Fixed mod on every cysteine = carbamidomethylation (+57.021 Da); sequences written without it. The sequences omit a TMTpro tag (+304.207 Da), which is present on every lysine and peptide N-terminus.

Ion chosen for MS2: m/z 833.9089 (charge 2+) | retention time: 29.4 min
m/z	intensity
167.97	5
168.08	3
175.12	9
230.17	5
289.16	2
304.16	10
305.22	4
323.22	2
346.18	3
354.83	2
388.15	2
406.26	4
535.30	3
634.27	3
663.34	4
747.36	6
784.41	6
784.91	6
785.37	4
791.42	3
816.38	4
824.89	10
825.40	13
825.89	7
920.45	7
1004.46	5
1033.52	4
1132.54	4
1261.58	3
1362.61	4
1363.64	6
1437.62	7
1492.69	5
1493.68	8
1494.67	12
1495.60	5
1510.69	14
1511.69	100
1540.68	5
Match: TEQGAELSNEER
Confidence: secure
Mods: only the fixed ones
Calculated mass: 1665.8130 Da
Precursor error: -5.9 ppm
Explained intensity: 34%
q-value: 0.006
Neutral mass: 1665.803 Da
Termini: one end was not made by the enzyme
Order not shown by the fragments: G4-A5, S8-E10
Annotated peaks: 175.12 -> y1, 304.16 -> y2, 406.26 -> b1, 535.30 -> b2, 634.27 -> y5, 747.36 -> y6, 791.42 -> b5, 824.89 -> precursor-H2O^2, 825.40 -> precursor-NH3^2, 920.45 -> b6, 1004.46 -> y9, 1033.52 -> b7, 1132.54 -> y10, 1261.58 -> y11, 1363.64 -> b10, 1492.69 -> b11, 1493.68 -> b11 isotope

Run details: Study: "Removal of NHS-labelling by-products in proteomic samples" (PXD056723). Species in the dataset: Homo sapiens and Bos taurus. Experimental condition: strain: Expi293; material: cell line tryptic peptides; treatment: Tris quench. Proteins were subjected to digestion with trypsin. For these measurements the instrument was Orbitrap Ascend and fragmentation was done by HCD.